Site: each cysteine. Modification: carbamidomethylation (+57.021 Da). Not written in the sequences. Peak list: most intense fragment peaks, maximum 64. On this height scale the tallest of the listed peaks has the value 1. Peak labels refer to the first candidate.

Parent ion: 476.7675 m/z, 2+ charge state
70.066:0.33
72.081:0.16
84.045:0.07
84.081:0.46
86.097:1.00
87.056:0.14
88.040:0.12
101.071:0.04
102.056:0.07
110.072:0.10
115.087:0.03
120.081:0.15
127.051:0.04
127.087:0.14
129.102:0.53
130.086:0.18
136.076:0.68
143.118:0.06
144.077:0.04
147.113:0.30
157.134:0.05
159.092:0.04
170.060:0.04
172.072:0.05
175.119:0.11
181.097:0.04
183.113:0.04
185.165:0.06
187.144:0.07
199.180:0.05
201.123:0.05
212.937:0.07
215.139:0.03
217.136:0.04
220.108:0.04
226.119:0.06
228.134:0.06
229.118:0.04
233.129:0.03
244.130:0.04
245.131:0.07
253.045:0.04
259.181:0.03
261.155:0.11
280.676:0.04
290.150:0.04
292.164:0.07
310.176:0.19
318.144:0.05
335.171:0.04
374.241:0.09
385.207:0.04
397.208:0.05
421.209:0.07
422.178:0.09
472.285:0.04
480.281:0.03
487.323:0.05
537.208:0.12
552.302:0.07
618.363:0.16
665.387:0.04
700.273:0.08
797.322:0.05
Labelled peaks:
y1: 147.113
y2: 261.155
y3: 374.241
y4: 487.323
y5: 618.363
b2: 335.171
b4^2+: 290.150
y1-H2O: 129.102
y1-NH3: 130.086
y2-NH3: 244.130
b2-NH3: 318.144
Imm-K-NH3: 84.081
Imm-L/I: 86.097
Imm-N: 87.056
Imm-Y: 136.076
Best match: YK[Carbamyl]MILNK
Confidence in the match: more likely than not, 75%
Also possible: [Carbamyl]-YKMILNK - less likely, 15%
Localization is not certain.
Protein's organism: Dreissena polymorpha | Observed mass: 951.520 Da

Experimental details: Species: Dreissena polymorpha. The digesting enzyme was trypsin. What were the spectra measured on? Q Exactive.